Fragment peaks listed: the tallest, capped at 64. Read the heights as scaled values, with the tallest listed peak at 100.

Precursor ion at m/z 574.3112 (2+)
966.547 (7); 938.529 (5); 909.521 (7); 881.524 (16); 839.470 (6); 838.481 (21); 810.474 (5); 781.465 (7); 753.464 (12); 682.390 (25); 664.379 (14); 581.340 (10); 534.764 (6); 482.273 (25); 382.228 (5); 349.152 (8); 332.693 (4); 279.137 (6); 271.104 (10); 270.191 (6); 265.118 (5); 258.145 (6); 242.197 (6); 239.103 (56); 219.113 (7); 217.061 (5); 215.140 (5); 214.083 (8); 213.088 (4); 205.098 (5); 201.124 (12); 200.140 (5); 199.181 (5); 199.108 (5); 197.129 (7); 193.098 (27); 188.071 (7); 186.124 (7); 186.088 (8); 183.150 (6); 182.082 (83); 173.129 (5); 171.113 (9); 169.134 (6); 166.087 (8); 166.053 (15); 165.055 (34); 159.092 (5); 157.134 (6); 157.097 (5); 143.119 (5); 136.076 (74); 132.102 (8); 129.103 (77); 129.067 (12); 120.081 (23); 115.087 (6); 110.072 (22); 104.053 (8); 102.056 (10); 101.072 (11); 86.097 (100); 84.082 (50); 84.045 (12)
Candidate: RIPDVTVGAGY [99%]
Mods: none
Error: +3.9 ppm
From protein: Putative Outer membrane protein TolC (NITMOv2_2412, A0A0K2GDZ7)
Location: 291-301
Neutral mass: 1146.608 Da
Ions assigned:
86.097  imm(L/I)
182.082  y_1
129.103  VG-CO internal
136.076  imm(Y)
239.103  y_2
682.390  b_6
482.273  b_4
838.481  b_8
881.524  a_9
664.379  b_6-H2O
201.124  VT internal
129.067  GA internal
753.464  a_7
101.072  GA-CO internal
581.340  b_5
349.152  y_4-H2O
186.088  GAG internal
781.465  b_7
966.547  b_10
909.521  b_9
242.197  a_2
258.145  TVG internal
270.191  b_2
157.097  VG internal
173.129  VT-CO internal
382.228  b_7-H2O++
213.088  PD internal
332.693  b_6-H2O++

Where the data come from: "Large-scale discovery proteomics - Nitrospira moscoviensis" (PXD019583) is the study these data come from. Species sampled: Nitrospira moscoviensis. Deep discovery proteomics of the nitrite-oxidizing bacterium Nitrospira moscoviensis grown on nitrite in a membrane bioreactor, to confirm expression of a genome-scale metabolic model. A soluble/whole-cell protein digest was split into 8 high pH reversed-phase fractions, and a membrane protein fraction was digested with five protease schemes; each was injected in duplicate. Recorded for this sample: strain: M-1; genome: NZ_CP011801.1; material: cells; medium: NOB mineral salts medium with nitrite; setting: membrane bioreactor, steady state; extract: membrane protein fraction (DDM solubilised). The protease here was chymotrypsin. Instrument of acquisition: Q Exactive.